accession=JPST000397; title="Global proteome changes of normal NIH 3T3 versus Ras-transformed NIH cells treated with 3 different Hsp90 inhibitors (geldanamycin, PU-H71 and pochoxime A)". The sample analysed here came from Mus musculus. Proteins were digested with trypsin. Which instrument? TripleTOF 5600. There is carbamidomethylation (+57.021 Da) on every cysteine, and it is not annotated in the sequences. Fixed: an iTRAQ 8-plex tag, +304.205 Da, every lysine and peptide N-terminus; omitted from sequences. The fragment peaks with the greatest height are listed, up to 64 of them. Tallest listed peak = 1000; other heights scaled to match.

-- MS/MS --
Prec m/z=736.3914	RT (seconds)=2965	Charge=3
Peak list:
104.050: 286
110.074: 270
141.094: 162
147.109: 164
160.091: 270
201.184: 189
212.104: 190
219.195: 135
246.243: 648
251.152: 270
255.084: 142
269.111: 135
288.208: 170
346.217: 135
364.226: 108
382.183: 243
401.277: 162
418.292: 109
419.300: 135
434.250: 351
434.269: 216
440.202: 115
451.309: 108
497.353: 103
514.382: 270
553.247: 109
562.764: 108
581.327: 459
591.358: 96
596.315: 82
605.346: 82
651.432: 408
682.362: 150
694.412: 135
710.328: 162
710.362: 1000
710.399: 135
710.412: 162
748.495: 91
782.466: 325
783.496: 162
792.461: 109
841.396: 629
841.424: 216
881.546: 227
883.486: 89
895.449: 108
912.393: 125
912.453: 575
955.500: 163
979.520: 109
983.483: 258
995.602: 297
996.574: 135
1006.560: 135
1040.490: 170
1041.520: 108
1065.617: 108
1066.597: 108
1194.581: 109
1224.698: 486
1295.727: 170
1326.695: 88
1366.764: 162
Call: EFEMAAGTANVMHLLIR, near certain, 99%
Mods: only the fixed ones
Formula: C90[13C]7H159N26[15N]O27S2
Theoretical neutral mass: 2206.1545 Da
Precursor error: -1.0 ppm
Backbone bonds with an ion: 11 of 16
Protein: Rho GTPase-activating protein 18 (Arhgap18, Q8K0Q5)
Protein positions: 501-517
Organism: Mus musculus
Peak labels: 288.21: y2 | 651.43: y5 | 782.47: y6 | 881.55: y7 | 1224.70: y11 | 1295.73: y12 | 1366.76: y13 | 434.25: b1 | 581.33: b2 | 710.36: b3 | 841.40: b4 | 912.45: b5 | 983.48: b6 | 1040.49: b7 | 497.35: y4-NH3 | 1194.58: b9-H2O | 682.36: a3 | 251.15: HL internal | 104.05: immonium M | 110.07: immonium H